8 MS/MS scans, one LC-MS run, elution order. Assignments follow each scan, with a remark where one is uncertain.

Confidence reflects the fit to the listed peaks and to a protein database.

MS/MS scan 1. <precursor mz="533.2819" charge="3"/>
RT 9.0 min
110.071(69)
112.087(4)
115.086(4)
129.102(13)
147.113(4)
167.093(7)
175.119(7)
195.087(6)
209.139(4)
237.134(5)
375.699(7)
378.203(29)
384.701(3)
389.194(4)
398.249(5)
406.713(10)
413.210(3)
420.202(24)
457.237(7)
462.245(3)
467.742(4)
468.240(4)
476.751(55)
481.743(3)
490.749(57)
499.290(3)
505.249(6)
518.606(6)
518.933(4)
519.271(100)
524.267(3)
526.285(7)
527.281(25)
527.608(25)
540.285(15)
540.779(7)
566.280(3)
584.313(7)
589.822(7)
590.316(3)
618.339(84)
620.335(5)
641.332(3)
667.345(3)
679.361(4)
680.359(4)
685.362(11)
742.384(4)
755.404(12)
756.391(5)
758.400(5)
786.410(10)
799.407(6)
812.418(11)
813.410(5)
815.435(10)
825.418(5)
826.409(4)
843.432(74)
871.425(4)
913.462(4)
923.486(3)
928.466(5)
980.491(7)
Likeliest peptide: unidentified
Neutral mass: 1596.824 Da

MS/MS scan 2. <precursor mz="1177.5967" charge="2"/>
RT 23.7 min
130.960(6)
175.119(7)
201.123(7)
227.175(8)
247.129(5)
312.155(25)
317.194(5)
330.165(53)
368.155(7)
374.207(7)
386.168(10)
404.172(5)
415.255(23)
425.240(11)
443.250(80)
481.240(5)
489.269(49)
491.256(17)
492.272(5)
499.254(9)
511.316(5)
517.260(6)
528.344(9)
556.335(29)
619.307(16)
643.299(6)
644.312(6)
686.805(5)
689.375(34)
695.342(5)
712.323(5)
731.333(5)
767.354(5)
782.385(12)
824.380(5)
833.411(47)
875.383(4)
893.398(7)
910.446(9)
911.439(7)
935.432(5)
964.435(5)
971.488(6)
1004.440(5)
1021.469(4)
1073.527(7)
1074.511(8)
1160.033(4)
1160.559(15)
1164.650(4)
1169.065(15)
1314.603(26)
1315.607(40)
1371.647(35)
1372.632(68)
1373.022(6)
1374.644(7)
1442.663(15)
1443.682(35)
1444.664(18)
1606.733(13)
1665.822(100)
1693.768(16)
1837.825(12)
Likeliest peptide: no confident match
Neutral mass: 2353.179 Da

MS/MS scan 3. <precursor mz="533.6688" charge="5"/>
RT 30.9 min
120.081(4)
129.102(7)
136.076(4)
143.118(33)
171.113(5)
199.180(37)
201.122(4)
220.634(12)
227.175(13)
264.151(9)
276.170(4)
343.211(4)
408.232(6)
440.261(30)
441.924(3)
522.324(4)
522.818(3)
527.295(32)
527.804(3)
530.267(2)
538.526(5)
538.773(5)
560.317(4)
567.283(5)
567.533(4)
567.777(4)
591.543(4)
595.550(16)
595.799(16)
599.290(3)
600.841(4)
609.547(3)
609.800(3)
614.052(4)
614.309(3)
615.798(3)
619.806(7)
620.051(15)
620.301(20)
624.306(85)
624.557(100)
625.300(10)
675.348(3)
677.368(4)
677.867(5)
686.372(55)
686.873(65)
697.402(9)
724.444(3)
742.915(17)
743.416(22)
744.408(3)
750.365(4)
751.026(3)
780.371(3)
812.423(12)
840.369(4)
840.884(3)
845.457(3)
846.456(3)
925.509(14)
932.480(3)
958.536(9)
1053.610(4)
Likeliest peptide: no confident match
Neutral mass: 2663.308 Da
Several fragments fit a peptide of similar m/z: LLGNFKLDGISPAPR (3+, m/z 533.31): b2 = 227.175; y3 = 343.211; y4 = 440.261; y5 = 527.295; y7 = 697.402; y8 = 812.423; y9 = 925.509; b9 = 958.536; y10 = 1053.610

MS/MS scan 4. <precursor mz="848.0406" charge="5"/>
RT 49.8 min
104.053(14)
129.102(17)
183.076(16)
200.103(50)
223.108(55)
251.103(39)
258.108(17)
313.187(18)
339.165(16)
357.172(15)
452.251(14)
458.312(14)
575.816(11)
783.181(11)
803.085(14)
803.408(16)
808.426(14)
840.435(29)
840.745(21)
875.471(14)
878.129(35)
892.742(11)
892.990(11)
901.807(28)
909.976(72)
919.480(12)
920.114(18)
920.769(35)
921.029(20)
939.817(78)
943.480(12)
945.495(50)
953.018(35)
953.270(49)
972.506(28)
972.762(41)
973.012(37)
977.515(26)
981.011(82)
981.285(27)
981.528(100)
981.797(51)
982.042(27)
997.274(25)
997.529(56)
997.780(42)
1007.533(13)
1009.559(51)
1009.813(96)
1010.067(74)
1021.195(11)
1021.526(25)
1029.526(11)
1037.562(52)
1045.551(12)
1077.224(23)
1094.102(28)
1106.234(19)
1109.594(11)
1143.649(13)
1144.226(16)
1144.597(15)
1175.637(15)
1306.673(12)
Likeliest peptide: SYVTLDKISPAMINALIAQEDSRFREHPGYDFLGILR (90%)
Precursor mass error: -4.0 ppm; Bond coverage: 11 of 36; Neutral mass: 4235.167 Da; Residues whose order the peaks leave open: S1-Y2, V3-I8, P10-A11, I17-H27, P28-L33, G34-R37
Annotation: imm. M = 104.053; a2 = 223.108; b2 = 251.103; int IAQ = 313.187; y4 = 458.312; y10^2+ = 575.816; y21^3+ = 840.435; y22^3+ = 878.129; y23^3+ = 901.807; y24^3+ = 939.817; y16-18^2+ = 973.012; y25^3+ = 977.515; b9 = 1007.533; y26^3+ = 1021.195; y26^3+ iso1 = 1021.526; b27^3+ = 1029.526; y28^3+ = 1077.224; y29^3+ = 1106.234; b11 = 1175.637; b12 = 1306.673

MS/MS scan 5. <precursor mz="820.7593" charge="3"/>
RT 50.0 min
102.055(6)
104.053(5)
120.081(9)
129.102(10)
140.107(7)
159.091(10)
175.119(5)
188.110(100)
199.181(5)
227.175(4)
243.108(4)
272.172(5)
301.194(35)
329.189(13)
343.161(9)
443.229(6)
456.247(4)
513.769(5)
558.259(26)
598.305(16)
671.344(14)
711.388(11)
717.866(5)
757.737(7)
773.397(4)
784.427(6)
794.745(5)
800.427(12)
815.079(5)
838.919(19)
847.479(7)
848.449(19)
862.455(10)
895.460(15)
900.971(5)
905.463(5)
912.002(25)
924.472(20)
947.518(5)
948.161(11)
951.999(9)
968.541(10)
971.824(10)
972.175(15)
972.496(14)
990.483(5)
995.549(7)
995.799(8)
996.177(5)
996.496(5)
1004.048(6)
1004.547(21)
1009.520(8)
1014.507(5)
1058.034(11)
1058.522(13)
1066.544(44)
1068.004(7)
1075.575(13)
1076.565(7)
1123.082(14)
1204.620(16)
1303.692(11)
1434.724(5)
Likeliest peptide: unassigned
Neutral mass: 2459.256 Da

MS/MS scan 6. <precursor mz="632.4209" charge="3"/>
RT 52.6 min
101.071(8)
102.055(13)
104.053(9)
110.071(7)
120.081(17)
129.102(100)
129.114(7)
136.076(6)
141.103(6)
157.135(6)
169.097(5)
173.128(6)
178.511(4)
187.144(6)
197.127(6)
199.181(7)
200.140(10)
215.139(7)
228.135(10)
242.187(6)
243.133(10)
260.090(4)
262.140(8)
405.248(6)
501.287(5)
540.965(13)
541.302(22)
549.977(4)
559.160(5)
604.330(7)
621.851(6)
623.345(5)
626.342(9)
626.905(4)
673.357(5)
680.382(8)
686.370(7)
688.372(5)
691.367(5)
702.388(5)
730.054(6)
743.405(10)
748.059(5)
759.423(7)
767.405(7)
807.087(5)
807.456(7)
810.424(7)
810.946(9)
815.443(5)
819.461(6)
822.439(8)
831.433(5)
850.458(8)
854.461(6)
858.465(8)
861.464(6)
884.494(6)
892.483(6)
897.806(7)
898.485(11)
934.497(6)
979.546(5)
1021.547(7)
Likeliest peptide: unidentified
Neutral mass: 1894.241 Da

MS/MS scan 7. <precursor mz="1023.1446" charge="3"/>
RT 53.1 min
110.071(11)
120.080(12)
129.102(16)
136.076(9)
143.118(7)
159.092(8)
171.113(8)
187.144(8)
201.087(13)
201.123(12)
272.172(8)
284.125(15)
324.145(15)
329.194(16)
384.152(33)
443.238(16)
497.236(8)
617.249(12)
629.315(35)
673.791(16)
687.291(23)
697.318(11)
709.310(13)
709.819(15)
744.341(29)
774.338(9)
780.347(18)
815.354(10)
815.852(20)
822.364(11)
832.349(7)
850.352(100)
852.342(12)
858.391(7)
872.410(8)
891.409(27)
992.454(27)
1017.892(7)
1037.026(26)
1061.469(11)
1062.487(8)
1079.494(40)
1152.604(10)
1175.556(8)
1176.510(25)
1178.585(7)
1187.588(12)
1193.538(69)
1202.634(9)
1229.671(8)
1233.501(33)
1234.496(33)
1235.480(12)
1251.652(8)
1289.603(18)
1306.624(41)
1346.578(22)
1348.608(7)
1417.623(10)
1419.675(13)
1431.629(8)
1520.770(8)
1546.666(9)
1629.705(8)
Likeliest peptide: no peptide assigned
Neutral mass: 3066.412 Da

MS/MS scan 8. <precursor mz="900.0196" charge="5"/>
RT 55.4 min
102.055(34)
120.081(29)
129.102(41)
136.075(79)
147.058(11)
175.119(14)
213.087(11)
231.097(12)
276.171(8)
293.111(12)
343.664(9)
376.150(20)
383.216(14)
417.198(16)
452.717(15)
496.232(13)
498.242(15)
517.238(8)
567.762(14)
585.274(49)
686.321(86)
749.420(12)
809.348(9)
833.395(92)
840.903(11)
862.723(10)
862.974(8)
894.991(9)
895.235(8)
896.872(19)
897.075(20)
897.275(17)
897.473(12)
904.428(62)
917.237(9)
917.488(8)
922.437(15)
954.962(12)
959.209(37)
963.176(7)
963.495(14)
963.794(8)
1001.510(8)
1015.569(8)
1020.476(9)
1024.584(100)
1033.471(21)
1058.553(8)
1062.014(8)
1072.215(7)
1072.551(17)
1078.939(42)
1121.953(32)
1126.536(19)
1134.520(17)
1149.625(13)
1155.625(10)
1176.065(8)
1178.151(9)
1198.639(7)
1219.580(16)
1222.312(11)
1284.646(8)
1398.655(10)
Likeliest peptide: no peptide assigned
Neutral mass: 4495.062 Da
Several fragments fit a peptide of similar m/z: KFSIDELPQLINVLKGEMSLVGPRPLPVYETEAFTSDAHR (5+, m/z 900.28): y1 = 175.119; b2 = 276.171; y3 = 383.216; y4 = 498.242; y5 = 585.274; y6 = 686.321; y7 = 833.395; y8 = 904.428; y9 = 1033.471; b9 = 1058.553; y10 = 1134.520

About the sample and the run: The analysed material came from Akkermansia muciniphila ATCC BAA-835. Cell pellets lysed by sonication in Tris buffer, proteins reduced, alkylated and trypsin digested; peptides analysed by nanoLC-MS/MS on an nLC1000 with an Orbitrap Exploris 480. Conditions of this sample: strain: MucT (ATCC BAA-835); material: cells; medium: basal medium; treatment: vehicle control; time: 12 h. Enzyme used for proteolysis: trypsin. Fragmentation: HCD; instrument: Orbitrap Exploris 480.